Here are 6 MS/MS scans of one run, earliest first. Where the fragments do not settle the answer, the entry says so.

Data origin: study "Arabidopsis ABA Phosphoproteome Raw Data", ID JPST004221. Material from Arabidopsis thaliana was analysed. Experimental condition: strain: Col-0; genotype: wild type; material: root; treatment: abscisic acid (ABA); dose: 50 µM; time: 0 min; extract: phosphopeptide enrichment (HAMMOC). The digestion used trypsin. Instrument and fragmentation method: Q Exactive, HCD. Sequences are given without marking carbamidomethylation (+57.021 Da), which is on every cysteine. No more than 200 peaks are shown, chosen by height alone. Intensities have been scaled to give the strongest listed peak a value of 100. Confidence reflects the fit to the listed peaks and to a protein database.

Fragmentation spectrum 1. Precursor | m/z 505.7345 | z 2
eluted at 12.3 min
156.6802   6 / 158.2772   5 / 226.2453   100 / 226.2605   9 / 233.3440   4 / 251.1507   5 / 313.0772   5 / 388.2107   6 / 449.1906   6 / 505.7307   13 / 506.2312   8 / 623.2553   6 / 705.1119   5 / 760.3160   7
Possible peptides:
#1 IHHPSS(+79.97)PR (very low)
#2 IHHPS(+79.97)SPR (very low)
Annotation for the first candidate: 251.1507 = b2; 388.2107 = b3; 449.1906 = y7++; 505.7307 = prec++; 506.2312 = prec++ isotope; 623.2553 = y5; 760.3160 = y6

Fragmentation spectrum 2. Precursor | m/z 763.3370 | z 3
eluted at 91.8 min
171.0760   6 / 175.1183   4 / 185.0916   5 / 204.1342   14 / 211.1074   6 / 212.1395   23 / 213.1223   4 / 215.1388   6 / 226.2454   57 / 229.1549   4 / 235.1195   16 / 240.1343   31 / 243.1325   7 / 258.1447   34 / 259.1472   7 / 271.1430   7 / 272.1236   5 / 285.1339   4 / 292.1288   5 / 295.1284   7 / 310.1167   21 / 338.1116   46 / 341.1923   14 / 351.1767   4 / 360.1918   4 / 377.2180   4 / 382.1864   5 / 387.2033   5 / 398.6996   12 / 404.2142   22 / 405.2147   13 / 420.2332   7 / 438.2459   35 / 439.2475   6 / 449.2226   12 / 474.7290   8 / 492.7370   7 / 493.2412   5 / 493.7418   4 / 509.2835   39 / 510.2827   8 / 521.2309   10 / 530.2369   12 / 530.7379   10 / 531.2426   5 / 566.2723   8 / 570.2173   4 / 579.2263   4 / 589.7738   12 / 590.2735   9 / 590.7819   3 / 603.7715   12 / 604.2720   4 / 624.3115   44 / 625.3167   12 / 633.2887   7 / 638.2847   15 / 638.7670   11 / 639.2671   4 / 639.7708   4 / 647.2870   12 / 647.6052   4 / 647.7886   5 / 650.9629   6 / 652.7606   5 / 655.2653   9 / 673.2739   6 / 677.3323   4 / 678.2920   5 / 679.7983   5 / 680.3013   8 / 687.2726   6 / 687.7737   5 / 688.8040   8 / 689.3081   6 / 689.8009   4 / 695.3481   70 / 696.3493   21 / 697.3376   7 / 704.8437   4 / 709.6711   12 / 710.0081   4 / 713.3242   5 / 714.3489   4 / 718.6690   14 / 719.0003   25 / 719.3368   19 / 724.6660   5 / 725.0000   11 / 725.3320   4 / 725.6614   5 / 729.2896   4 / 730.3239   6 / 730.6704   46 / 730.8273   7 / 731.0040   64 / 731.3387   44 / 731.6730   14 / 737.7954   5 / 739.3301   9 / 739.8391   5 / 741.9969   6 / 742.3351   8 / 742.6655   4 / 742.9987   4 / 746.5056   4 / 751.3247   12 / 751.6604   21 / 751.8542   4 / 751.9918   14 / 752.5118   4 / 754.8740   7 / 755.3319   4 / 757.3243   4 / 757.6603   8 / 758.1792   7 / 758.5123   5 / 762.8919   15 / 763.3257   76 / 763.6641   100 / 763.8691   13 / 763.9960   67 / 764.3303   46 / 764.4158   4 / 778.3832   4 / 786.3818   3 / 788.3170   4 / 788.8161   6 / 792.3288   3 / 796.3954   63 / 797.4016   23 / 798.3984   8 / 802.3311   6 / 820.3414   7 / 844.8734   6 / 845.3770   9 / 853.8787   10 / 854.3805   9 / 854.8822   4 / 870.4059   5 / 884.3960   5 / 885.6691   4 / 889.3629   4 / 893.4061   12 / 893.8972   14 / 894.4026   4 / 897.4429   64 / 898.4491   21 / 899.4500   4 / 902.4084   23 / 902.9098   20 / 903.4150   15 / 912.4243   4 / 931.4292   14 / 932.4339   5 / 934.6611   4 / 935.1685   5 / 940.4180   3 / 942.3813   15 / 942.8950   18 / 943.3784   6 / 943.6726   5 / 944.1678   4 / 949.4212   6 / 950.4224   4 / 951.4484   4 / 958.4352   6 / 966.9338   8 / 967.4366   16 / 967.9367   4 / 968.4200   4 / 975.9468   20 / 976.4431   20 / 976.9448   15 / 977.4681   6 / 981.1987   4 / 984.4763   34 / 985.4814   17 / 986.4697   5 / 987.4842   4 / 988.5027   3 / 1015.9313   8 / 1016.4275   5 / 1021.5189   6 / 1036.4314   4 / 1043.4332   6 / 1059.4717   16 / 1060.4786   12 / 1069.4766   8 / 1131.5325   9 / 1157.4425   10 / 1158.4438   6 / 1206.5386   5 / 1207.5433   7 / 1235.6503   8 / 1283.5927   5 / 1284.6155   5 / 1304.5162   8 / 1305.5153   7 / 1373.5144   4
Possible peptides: unassigned

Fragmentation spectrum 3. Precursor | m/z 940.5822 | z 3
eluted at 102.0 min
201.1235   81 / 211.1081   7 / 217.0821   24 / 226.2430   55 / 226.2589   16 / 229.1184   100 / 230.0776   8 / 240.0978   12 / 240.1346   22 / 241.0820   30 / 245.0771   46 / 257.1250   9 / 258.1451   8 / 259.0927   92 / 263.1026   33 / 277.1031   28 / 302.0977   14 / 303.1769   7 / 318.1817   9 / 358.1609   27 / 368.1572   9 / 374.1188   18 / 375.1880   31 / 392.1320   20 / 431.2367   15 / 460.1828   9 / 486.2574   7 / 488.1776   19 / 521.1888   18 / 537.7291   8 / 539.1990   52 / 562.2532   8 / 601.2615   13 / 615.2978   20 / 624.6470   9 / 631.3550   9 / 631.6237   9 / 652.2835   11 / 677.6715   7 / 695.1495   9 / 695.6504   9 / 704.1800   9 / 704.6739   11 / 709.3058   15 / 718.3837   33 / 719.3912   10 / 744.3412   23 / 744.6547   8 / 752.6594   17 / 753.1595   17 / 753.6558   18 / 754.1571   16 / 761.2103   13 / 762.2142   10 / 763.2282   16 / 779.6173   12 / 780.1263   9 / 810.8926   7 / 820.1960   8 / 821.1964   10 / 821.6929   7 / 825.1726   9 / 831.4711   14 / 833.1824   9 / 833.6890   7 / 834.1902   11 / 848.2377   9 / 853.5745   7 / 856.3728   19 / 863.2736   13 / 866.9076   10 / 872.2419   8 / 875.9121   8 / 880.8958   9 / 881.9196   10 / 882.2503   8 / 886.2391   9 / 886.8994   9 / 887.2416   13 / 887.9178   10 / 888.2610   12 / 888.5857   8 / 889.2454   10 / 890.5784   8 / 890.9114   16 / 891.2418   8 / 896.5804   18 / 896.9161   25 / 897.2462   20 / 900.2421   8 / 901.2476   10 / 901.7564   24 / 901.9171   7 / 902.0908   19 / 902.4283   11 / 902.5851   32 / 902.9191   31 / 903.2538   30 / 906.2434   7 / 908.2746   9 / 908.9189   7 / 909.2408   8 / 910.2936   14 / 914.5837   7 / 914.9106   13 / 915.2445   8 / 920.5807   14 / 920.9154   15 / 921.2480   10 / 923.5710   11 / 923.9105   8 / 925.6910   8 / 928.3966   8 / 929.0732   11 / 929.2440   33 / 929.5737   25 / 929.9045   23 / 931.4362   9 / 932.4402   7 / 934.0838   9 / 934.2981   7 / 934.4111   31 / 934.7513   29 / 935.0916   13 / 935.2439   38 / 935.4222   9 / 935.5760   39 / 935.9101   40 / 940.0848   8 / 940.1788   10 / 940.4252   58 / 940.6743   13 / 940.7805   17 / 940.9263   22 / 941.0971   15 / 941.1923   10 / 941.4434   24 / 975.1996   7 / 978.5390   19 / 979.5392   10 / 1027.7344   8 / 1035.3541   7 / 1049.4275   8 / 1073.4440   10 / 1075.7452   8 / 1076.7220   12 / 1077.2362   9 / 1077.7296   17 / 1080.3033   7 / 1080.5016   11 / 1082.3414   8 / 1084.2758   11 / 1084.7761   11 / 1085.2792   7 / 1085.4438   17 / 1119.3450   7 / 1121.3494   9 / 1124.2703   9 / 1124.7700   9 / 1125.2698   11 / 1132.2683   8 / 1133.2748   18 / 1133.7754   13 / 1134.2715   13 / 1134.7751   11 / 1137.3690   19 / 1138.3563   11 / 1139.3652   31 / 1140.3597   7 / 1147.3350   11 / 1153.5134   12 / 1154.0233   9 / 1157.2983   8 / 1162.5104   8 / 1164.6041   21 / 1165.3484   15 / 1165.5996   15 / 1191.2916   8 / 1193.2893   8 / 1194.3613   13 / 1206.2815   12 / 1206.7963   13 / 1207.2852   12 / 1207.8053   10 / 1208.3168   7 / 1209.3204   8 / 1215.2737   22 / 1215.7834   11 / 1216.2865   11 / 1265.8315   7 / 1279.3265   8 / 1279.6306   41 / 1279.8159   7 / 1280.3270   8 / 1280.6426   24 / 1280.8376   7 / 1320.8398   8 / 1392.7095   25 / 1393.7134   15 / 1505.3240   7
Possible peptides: no reliable match
Seems to contain ions of: DDAWLDGEFISTVQQR [z=2] - 302.0977 = b3; 303.1769 = y2; 431.2367 = y3; 488.1776 = b4; 601.2615 = b5; 631.3550 = y5; 718.3837 = y6; 831.4711 = y7; 978.5390 = y8; 1049.4275 = b9; 1162.5104 = b10; 1164.6041 = y10; 1279.6306 = y11; 1392.7095 = y12

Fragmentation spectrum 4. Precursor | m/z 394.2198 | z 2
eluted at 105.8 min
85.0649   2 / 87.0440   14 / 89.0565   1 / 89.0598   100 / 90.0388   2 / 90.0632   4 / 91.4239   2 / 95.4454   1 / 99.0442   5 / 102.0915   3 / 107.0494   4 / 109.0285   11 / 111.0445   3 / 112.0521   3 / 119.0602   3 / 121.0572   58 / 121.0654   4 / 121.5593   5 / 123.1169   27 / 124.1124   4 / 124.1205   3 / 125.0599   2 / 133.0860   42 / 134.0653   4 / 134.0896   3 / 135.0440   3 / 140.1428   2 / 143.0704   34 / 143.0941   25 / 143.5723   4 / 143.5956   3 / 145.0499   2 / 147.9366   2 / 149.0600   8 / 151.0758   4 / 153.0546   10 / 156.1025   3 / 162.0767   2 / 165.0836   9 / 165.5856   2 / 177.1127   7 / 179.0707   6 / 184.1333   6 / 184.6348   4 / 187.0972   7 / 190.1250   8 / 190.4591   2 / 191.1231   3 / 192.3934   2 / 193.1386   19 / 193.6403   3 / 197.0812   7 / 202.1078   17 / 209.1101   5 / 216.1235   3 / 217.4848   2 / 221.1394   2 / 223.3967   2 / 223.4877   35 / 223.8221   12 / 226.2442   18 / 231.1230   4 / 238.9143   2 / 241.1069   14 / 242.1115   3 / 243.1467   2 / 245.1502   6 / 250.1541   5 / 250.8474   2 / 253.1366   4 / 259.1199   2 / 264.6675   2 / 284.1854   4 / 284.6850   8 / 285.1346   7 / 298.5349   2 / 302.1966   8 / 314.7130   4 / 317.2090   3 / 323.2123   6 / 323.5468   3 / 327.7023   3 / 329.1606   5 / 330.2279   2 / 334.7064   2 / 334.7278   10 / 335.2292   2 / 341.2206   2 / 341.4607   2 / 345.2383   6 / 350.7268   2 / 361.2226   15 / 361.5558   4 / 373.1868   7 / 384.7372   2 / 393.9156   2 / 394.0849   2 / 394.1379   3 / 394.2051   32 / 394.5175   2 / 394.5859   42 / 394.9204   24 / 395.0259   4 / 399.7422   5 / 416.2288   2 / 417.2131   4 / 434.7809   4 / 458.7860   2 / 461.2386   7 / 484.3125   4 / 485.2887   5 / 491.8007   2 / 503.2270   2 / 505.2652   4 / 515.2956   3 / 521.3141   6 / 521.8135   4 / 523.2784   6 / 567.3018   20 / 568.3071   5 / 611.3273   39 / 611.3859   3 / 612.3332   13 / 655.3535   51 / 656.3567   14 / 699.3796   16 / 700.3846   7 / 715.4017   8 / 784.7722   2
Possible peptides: unassigned

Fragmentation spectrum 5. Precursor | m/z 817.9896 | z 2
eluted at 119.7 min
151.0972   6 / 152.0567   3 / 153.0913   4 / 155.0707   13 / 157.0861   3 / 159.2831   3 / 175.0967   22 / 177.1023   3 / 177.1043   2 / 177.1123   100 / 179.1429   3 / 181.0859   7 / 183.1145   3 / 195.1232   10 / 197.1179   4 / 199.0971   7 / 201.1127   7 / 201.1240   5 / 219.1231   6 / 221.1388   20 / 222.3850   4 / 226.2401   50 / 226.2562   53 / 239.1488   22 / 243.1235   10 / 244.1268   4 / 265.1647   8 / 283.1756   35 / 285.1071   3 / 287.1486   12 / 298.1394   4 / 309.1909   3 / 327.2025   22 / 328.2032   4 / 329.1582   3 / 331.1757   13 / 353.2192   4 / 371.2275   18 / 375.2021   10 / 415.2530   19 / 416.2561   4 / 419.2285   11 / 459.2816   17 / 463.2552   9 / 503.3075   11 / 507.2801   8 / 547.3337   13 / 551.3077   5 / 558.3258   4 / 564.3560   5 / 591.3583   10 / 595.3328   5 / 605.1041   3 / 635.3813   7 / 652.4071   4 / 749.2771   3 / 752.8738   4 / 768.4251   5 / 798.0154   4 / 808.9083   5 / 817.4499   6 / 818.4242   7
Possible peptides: not identified

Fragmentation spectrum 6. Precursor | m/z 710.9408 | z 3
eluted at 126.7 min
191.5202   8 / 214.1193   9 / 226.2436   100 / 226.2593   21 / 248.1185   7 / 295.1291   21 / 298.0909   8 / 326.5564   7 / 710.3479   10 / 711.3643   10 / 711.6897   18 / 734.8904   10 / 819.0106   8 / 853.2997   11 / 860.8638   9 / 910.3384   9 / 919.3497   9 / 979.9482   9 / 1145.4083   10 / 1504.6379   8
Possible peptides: unidentified